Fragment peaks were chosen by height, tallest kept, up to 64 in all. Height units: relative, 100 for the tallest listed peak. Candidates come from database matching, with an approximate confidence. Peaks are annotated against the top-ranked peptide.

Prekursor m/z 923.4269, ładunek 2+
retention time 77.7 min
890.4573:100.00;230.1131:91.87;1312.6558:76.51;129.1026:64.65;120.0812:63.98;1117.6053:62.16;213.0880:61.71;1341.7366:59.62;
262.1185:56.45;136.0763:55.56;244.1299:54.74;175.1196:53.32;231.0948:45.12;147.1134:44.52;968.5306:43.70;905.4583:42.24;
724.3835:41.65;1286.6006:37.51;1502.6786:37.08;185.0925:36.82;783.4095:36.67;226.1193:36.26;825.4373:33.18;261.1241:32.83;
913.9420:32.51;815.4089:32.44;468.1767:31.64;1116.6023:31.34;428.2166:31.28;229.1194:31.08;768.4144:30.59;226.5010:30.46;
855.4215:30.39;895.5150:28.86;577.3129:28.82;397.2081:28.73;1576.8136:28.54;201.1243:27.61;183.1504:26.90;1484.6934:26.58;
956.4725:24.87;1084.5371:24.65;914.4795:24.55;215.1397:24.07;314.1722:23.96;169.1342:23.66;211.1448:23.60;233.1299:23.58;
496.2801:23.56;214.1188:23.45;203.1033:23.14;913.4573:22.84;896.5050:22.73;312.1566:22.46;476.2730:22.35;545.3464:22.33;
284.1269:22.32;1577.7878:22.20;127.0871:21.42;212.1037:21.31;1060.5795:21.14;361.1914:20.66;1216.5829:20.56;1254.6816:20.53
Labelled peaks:
147.1134 → y1
476.2730 → y4
577.3129 → y5
724.3835 → y6
855.4215 → y7
956.4725 → y8
1084.5371 → y9
1286.6006 → y11
1502.6786 → y13
231.0948 → b2
129.1026 → y1-H2O
213.0880 → b2-H2O
203.1033 → a2
120.0812 → imm. F
Best match: ETIDTSDQTMFTDLTK
How sure: very high
PTMs: none
Formula: C77H124N18O32S
Mass error: +2.3 ppm
Share of listed intensity explained: 24%
Backbone bonds with an ion: 10 of 15
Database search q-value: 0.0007
Protein: cysteine--tRNA ligase (CYR1, A0ABP0DLD3)
Order taken from the database: E1-T2, D4-T5, S6-D7, D13-T15

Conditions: The sample under study is from Sporothrix sp. Peptides were produced with trypsin as the protease. Fragmentation was carried out by HCD, with Orbitrap Exploris 480 as the instrument.